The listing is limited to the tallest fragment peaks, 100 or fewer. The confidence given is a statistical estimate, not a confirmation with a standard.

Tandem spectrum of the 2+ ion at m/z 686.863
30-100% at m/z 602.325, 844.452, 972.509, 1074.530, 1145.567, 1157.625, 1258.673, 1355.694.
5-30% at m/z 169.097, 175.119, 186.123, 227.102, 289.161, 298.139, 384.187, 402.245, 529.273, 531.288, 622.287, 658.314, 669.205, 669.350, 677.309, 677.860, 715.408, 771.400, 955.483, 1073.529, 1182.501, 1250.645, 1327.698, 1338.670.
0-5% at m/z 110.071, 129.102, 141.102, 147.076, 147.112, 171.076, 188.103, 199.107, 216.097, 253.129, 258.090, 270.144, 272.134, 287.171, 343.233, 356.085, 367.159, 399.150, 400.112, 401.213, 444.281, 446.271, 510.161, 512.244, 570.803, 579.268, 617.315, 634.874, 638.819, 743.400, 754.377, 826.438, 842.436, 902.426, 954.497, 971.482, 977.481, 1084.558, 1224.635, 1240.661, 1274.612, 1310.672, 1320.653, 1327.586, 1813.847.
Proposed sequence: NTK[Carbamidomethyl]QEIAEINR (probable)
Modified residues: carbamidomethylation on K3 | Elemental formula: C56H97N19O21 | Calculated monoisotopic mass: 1371.7106 Da | Explained intensity: 57% | Bonds covered: 10 of 10 | Observed mass: 1371.711 Da | Order not shown by the fragments: none
Annotation: y1 175.12, y2 289.16, y3 402.25, y4 531.29, y5 602.33, y6 715.41, y7 844.45, y8 972.51, y9 1157.63, y10 1258.67, b2 216.10, b3 401.21, b4 529.27, b5 658.31, b6 771.40, b7 842.44, b8 971.48, b9 1084.56, y2-17 272.13, y7-18 826.44, y8-18 954.50, y8-17 955.48, y9-17(2+) 570.80, y10-18 1240.66, b3-17 384.19, b4-17 512.24, b6-17 754.38, a2 188.10, a6 743.40, p-18(2+) 677.86, TK[Carbamidomethyl] internal 287.17

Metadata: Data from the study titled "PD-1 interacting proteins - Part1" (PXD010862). Source species: Mus musculus. Sample conditions: material: CD4+ effector T cells; extract: Strep-Tactin affinity purification of PD-1 complexes. Digestion protease: trypsin. Instrument: Orbitrap Fusion Lumos. Where isotope peaks gave a fragment's charge, it was converted to its singly charged m/z.